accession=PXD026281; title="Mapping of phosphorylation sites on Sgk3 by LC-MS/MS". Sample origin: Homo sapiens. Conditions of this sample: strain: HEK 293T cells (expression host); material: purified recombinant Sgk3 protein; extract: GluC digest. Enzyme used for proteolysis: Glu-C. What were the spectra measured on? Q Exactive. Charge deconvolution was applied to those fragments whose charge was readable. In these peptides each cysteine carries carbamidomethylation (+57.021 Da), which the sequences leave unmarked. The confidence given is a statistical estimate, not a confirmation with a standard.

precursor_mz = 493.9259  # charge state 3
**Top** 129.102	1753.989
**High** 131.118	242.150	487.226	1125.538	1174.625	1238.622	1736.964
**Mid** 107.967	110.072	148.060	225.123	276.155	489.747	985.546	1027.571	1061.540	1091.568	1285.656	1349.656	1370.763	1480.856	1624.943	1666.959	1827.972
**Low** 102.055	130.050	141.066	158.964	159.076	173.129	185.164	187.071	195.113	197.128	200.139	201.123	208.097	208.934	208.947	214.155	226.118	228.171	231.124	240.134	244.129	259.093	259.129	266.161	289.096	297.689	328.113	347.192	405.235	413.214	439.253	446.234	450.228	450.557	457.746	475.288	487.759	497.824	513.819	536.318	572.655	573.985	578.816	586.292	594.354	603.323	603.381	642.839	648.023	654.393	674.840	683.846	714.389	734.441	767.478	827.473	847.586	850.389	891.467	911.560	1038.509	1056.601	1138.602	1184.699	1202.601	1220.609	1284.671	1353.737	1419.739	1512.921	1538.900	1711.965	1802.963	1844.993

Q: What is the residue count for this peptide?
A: Length: 12 residues.

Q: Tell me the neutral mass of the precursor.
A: Taking the proton mass 1.00728 off the m/z and then multiplying by 3 gives 1478.756 Da.

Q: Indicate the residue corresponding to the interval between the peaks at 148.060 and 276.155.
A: Observed difference: 128.095. Matching residue: lysine (K). Residue mass: 128.095.

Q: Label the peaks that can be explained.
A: {"102.055": "Imm-E", "130.050": "y1-H2O", "148.060": "y1", "214.155": "a2", "225.123": "b2-NH3", "242.150": "b2", "259.129": "y2-NH3", "276.155": "y2", "347.192": "y3", "475.288": "y4", "603.381": "y5", "674.840": "y11-H2O²⁺", "683.846": "y11²⁺", "891.467": "y7", "1038.509": "y8", "1061.540": "y9-CH4SO", "1125.538": "y9", "1174.625": "y10-CH4SO", "1220.609": "y10-H2O", "1238.622": "y10", "1349.656": "y11-NH3"}

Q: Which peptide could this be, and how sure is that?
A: LQISM(ox)CQKKAKE
Probability: 0.99

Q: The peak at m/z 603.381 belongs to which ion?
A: m/z 603.381 = y5; the last 5 residues (KKAKE), charge 1+.

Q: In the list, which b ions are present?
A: b2.

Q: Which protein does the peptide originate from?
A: Peptidyl-prolyl cis-trans isomerase FKBP5 (FKBP5, Q13451), residues 389 to 400.